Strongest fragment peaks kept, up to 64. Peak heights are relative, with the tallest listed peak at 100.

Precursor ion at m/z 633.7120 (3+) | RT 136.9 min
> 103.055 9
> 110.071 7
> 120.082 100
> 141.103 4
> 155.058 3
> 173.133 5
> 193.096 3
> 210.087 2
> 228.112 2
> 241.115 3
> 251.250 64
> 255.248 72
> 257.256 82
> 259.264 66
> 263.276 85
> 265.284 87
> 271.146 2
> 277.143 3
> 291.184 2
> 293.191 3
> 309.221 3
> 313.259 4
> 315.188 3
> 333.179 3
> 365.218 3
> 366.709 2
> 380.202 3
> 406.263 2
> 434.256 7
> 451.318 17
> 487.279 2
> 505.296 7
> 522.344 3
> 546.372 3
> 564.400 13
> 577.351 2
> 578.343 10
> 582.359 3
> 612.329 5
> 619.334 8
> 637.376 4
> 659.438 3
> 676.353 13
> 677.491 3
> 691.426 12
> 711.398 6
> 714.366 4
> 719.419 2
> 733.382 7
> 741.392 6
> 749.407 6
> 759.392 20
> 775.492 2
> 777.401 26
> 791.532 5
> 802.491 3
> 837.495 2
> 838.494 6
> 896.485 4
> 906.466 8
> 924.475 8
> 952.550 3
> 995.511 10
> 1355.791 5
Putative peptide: (tmtpro)-EANGTFALNLLK(tmtpro) 99%
PTMs: a TMTpro tag on the N-terminus and a TMTpro tag on K12
Elemental formula: C74[13C]14H145N17[15N]4O24
Theoretical neutral mass: 1898.1122 Da
Error: +1.0 ppm
Cleavages seen: 11 of 11
Neutral mass: 1898.114 Da
Ions assigned: imm(F) (120.082), a(1) (406.263), b(1) (434.256), y(1) (451.318), b(2)-H2O (487.279), b(2) (505.296), y(2) (564.400), b(3) (619.334), b(4) (676.353), y(3) (677.491), a(5) (749.407), b(5)-H2O (759.392), b(5) (777.401), y(4) (791.532), b(6)-H2O (906.466), b(6) (924.475), b(7) (995.511)
Likely interfering peptide: (tmtpro)-SSVLFLNSLDAK(tmtpro) [z=3] - b(3) (578.343), b(4) (691.426), y(5) (837.495), b(5) (838.494)

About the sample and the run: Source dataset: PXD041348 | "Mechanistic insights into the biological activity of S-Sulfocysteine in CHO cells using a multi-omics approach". In terms of species, the sample is from Cricetulus griseus. Experimental condition: run type: fraction series; strain: CHO-K1 GS; material: cells; extract: tryptic peptides, high pH reversed-phase fraction; fraction: fraction 4. Digest: trypsin. The experiment used timsTOF Pro as its mass spectrometer.